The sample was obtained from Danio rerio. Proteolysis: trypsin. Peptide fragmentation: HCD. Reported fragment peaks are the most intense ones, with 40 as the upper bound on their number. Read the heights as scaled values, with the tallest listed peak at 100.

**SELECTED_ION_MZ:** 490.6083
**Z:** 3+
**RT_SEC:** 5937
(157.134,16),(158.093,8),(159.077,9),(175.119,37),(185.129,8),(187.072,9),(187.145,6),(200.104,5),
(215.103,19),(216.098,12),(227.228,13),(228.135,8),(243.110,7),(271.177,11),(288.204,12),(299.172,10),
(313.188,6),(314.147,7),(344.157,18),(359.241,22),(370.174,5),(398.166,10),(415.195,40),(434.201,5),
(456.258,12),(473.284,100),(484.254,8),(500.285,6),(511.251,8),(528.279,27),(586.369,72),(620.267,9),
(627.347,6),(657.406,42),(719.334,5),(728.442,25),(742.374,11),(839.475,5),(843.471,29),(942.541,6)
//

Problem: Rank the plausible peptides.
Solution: TNQAIVDAALNALR [0.99]

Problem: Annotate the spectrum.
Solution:
ion	m/z
internal AI-28	157.134
y1-17	158.093
internal DA-28	159.077
y1	175.119
internal AI	185.129
internal DA	187.072
internal QA	200.104
internal VD	215.103
b2	216.098
internal LN	228.135
internal NQ	243.110
y2-17	271.177
y2	288.204
internal ALN	299.172
internal QAI	313.188
internal NQA	314.147
b3	344.157
y3	359.241
b4-17	398.166
b4	415.195
y4-17	456.258
y4	473.284
a5	500.285
b5-17	511.251
b5	528.279
y5	586.369
b6	627.347
y6	657.406
y7	728.442
b7	742.374
y8	843.471
y9	942.541

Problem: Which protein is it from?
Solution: Protein disulfide-isomerase A6 (pdia6, Q803F3), residues 119 to 132.

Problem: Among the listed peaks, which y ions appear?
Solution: y1, y2, y3, y4, y5, y6, y7, y8 and y9.

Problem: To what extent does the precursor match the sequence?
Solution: Taking 490.6072 as the calculated m/z, the error equals +2.2 ppm.